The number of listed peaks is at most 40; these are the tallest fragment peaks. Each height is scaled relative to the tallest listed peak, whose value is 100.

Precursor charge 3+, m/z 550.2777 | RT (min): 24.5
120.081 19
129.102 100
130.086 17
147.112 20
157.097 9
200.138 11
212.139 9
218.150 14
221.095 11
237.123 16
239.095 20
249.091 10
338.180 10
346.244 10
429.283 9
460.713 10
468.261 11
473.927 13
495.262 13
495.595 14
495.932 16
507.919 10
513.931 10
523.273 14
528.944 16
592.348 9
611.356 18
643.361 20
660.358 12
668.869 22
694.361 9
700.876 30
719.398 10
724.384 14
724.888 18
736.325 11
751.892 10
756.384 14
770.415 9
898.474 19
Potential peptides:
1. M[Oxidation]TDFDRFKVM[Oxidation]KAK 0.99
Mods: oxidation on M1 and oxidation on M10 | Formula: C72H117N19O21S2 | Theoretical neutral mass: 1647.8113 Da | Error: -0.0 ppm | Bonds covered: 6 of 12 | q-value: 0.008 | Protein: Large ribosomal subunit protein eL14 (RPL14, P50914) | Position in protein: 104-116 | Neutral mass: 1647.811 Da
Peak assignments: 120.08 = imm. F | 129.10 = y1-H2O | 130.09 = y1-NH3 | 147.11 = y1 | 200.14 = y2-H2O | 218.15 = y2 | 221.10 = a2 | 249.09 = b2 | 346.24 = y3 | 429.28 = y4-CH4SO | 528.94 = p-CH4SO^3 | 592.35 = y5 | 611.36 = y10-CH4SO^2 | 643.36 = y10^2 | 668.87 = y11-CH4SO^2 | 700.88 = y11^2

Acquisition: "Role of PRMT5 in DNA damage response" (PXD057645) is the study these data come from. The sample is from Homo sapiens. Recorded for this sample: treatment: untreated. Proteins were digested with trypsin. Measured on Orbitrap Exploris 240 (HCD).